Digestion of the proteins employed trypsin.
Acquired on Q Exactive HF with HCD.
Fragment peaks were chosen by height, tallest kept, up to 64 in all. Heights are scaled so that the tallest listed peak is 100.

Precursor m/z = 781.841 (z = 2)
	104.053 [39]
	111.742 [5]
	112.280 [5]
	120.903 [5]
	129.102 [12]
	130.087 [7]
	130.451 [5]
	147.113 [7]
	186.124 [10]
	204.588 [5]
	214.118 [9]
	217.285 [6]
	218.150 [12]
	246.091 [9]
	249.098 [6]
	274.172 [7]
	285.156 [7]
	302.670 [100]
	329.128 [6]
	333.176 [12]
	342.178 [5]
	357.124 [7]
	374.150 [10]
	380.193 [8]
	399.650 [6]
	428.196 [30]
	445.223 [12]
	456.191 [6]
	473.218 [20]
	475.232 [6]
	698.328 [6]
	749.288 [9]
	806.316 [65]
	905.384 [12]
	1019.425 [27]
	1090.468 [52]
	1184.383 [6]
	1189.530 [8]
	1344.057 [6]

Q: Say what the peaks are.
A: y1 (147.113), y2 (218.150), y3 (333.176), y7 (749.288), y8 (806.316), y9 (905.384), y10 (1019.425), y11 (1090.468), y12 (1189.530), b4 (374.150), b5 (473.218), y1-18 (129.102), y1-17 (130.087), b4-17 (357.124), b5-17 (456.191), a5 (445.223), internal-NV-28 (186.124), internal-NV (214.118), internal-MN (246.091), internal-NVA (285.156), internal-ANVG (342.178), immonium M (104.053)

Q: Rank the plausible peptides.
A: AGMNVANVGGDEDDAK [very strong]

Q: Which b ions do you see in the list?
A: b4 and b5.

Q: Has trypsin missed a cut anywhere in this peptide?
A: Zero missed sites.